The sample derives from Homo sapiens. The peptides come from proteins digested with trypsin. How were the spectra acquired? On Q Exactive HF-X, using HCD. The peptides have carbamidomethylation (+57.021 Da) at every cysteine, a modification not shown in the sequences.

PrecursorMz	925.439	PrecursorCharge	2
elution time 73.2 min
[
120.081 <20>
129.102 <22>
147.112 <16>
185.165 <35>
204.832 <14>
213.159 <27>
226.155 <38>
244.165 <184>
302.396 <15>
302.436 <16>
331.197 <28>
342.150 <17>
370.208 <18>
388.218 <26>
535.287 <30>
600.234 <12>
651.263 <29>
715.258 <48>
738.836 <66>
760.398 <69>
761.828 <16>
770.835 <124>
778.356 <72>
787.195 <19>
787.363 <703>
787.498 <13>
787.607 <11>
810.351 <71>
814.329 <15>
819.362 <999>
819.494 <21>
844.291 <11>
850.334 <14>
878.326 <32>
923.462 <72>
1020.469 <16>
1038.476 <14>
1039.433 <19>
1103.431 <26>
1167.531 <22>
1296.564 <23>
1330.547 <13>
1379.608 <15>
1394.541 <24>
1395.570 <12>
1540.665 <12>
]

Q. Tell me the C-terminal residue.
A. Lysine, K.

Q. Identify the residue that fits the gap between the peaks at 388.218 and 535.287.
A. The residue matching the gap of 147.069 is phenylalanine (F), residue mass 147.068.

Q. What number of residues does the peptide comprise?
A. It has 16 residues.

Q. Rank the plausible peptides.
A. LVPPM(ox)EEDYPQFGSPK (prob. 0.99)

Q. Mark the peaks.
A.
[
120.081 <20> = imm. F
129.102 <22> = y_1-18
147.112 <16> = y_1
185.165 <35> = a_2
204.832 <14> = unassigned
213.159 <27> = b_2
226.155 <38> = y_2-18
244.165 <184> = y_2
302.396 <15> = unassigned
302.436 <16> = unassigned
331.197 <28> = y_3
342.150 <17> = internal PPM(ox)
370.208 <18> = y_4-18
388.218 <26> = y_4
535.287 <30> = y_5
600.234 <12> = internal PPM(ox)EE
651.263 <29> = unassigned
715.258 <48> = internal PPM(ox)EED
738.836 <66> = y_13-64^2
760.398 <69> = y_7
761.828 <16> = y_13-18^2
770.835 <124> = y_13^2
778.356 <72> = unassigned
787.195 <19> = unassigned
787.363 <703> = y_14-64^2
787.498 <13> = unassigned
787.607 <11> = unassigned
810.351 <71> = y_14-18^2
814.329 <15> = unassigned
819.362 <999> = y_14^2
819.494 <21> = unassigned
844.291 <11> = unassigned
850.334 <14> = unassigned
878.326 <32> = unassigned
923.462 <72> = y_8
1020.469 <16> = y_9-18
1038.476 <14> = unassigned
1039.433 <19> = unassigned
1103.431 <26> = unassigned
1167.531 <22> = y_10
1296.564 <23> = y_11
1330.547 <13> = unassigned
1379.608 <15> = y_12-64
1394.541 <24> = unassigned
1395.570 <12> = unassigned
1540.665 <12> = y_13
]

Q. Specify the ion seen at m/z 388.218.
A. The ion observed at m/z 388.218 is y_4. It represents the last 4 residues (GSPK), charge 1+.